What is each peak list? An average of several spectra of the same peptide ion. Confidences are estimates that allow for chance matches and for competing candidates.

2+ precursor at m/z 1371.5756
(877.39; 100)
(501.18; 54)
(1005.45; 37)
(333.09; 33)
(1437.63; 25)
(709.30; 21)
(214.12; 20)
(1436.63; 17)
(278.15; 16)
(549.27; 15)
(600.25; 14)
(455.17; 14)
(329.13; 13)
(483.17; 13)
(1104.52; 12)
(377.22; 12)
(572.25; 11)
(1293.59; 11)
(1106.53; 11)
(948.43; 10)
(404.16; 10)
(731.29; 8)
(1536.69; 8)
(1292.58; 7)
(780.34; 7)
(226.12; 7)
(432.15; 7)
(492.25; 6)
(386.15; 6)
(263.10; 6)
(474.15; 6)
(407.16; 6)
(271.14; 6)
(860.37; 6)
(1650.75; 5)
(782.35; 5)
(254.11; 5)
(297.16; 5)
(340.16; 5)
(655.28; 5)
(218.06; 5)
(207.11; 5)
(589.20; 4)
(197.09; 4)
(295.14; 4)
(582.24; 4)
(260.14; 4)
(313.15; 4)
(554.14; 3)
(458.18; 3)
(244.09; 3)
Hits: {"NVGSFDNNDEN(+0.98)VGSGMVGAPAC(+57.02)GDVMK": "70%", "NVGSFDN(+0.98)NDENVGSGMVGAPAC(+57.02)GDVMK": "15%", "NVGSFDNN(+0.98)DENVGSGMVGAPAC(+57.02)GDVMK": "15%"}
Too few site-determining ions to place the modification firmly.
From protein: Iron-sulfur cluster assembly scaffold protein IscU (iscU, P0ACD4) | Residues: 16-42 | Species: Escherichia coli
Labelled peaks (first sequence):
197.09,b2-17
214.12,b2
218.06,int. C(+57.02)G
226.12,int. GAP
254.11,b3-17
260.14,y2-18
263.10,int. FD
271.14,b3
278.15,y2
297.16,int. GAPA
329.13,int. PAC(+57.02)
333.09,int. C(+57.02)GD
340.16,b4-18
377.22,y3
386.15,int. PAC(+57.02)G
407.16,int. GSFD
432.15,int. C(+57.02)GDV
474.15,int. NDEN(+0.98)
492.25,y4
501.18,int. PAC(+57.02)GD
549.27,y5
600.25,int. PAC(+57.02)GDV
709.30,y6
780.34,y7
860.37,y8-17
877.39,y8
948.43,y9
1005.45,y10
1104.52,y11
1292.58,y13
1293.59,y13 13C
1436.63,y15
1437.63,y15 13C
1650.75,y17

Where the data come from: The origin of the sample is Escherichia coli. The spectra were recorded with HCD fragmentation.